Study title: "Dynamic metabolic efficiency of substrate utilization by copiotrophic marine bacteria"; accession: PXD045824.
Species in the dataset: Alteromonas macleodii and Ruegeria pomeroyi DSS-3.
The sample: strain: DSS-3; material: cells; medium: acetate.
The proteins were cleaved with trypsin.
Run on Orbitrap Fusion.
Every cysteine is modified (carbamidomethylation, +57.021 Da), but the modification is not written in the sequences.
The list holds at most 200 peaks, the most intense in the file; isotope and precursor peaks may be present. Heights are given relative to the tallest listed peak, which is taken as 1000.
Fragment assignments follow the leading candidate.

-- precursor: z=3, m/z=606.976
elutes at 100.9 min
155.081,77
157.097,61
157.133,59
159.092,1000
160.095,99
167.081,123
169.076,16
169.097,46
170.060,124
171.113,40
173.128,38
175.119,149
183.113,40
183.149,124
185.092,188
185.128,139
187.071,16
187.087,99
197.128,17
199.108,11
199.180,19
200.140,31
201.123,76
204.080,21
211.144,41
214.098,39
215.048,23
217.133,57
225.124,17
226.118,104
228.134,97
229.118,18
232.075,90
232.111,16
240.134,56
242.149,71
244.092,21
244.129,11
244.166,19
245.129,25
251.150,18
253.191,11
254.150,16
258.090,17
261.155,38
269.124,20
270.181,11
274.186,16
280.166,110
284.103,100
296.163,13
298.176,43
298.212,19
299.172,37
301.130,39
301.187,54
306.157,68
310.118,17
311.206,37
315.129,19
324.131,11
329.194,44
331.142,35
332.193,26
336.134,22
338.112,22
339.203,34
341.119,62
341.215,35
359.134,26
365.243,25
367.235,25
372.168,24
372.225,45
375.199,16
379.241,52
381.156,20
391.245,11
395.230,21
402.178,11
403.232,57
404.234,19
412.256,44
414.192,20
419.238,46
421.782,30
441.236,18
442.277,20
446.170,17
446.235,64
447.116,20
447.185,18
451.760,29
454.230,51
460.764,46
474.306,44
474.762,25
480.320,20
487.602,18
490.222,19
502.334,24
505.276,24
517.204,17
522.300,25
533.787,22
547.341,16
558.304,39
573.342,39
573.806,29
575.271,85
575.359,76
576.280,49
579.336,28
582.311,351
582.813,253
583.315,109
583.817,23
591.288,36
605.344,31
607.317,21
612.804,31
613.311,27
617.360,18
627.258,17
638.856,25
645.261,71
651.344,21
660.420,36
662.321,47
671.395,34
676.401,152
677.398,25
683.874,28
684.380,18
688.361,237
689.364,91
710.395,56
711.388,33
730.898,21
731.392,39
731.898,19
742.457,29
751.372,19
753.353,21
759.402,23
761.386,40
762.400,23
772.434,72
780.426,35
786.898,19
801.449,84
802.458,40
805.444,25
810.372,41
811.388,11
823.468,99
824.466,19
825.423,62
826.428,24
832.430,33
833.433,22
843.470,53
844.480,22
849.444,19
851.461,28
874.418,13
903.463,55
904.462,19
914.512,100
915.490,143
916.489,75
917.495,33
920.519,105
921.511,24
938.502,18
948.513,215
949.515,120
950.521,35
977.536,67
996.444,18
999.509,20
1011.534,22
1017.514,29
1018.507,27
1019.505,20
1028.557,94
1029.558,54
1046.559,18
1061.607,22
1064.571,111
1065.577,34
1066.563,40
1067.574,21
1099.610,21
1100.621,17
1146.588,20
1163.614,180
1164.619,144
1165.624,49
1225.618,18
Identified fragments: 261.16 (y2 +NK) | 332.19 (y3 +A) | 403.23 (y4 +A) | 573.34 (y6 +AV) | 710.40 (y7 +H) | 825.42 (y8 +D) | 938.50 (y9 +I) | 505.28 (y10^2+ +A) | 1066.56 (y11 +G) | 533.79 (y11^2+) | 1163.61 (y12 +P) | 582.31 (y12^2+) | 638.86 (y13^2+ +I) | 730.90 (y15^2+ +PS) | 487.60 (y15^3+) | 359.13 (b3 +GDW) | 753.35 (b7) | 810.37 (b8 +G) | 244.13 (y2-NH3) | 1146.59 (y12-NH3) | 573.81 (y12-NH3^2+) | 341.12 (b3-H2O) | 331.14 (a3) | 226.12 (int PGA) | 242.15 (int GAI) | 280.17 (int PSI-H2O) | 298.18 (int PSI) | 324.13 (int DHA) | 339.20 (int IPGA) | 395.23 (int PSIP) | 454.23 (int PGAID) | 591.29 (int PGAIDH) | 159.09 (imm W) | 160.10 (imm W iso1) | 404.23 (y4 iso1) | 582.81 (y12^2+ iso1) | 583.32 (y12^2+ iso2) | 583.82 (y12^2+ iso3) | 826.43 (y8 iso1) | 1067.57 (y11 iso1) | 1164.62 (y12 iso1) | 1165.62 (y12 iso2)
Putative peptide: GDWPSIPGAIDHAVAANK (0.99)
Chemical formula: C81H123N23O25
Monoisotopic mass: 1817.9060 Da
Share of listed intensity explained: 33%
Bond coverage: 12 of 17
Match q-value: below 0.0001
Protein: Microcystinase C (SPO1209, Q5LU49)
Position in protein: 273-290
Probably mixed in: LALNIIEAAER, charge 2, m/z 606.85; its peaks: 175.12 (y1) | 185.13 (b2) | 298.21 (b3) | 375.20 (y3) | 412.26 (b4) | 446.24 (y4) | 688.36 (y6) | 801.45 (y7) | 915.49 (y8) | 1099.61 (y10)